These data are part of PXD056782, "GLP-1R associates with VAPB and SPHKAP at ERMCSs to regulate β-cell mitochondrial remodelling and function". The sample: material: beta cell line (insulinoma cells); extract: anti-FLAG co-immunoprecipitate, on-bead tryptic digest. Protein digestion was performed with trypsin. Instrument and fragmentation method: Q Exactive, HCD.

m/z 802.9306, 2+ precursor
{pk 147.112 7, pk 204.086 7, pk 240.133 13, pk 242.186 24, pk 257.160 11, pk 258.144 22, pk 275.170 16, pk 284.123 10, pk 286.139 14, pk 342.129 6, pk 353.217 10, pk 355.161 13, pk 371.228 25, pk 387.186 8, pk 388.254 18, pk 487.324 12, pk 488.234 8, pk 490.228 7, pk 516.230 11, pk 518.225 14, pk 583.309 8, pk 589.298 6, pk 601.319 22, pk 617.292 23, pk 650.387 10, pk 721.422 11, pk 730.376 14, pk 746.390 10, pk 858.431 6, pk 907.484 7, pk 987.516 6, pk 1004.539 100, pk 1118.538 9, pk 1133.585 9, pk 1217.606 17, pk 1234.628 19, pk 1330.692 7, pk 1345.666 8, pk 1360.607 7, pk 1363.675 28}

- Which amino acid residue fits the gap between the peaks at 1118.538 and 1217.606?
  The separation is 99.068, consistent with valine (V) at residue mass 99.068.

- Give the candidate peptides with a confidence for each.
  LKETEPGEAYVIQK (confidence 99%)

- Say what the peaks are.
  147.112  y1
242.186  b2
257.160  y2-H2O
258.144  y2-NH3
275.170  y2
284.123  internal EPG
353.217  b3-H2O
355.161  internal PGEA
371.228  b3
388.254  y3
487.324  y4
488.234  internal KETE
518.225  internal PGEAY
583.309  b5-H2O
601.319  b5
617.292  internal PGEAYV
650.387  y5
721.422  y6
746.390  y13++
907.484  y8
987.516  y9-NH3
1004.539  y9
1118.538  b10
1133.585  y10
1217.606  b11
1234.628  y11
1330.692  b12
1345.666  y12-H2O
1363.675  y12

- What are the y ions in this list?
  y1, y2, y3, y4, y5, y6, y8, y9, y10, y11, y12 and y13.

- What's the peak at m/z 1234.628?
  The m/z 1234.628 peak is y11, meaning the last 11 residues (TEPGEAYVIQK), charge 1+.

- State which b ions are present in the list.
  b2, b3, b5, b10, b11 and b12.

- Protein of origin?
  Microtubule-associated protein 1B (Map1b, P15205), residues 860 to 873.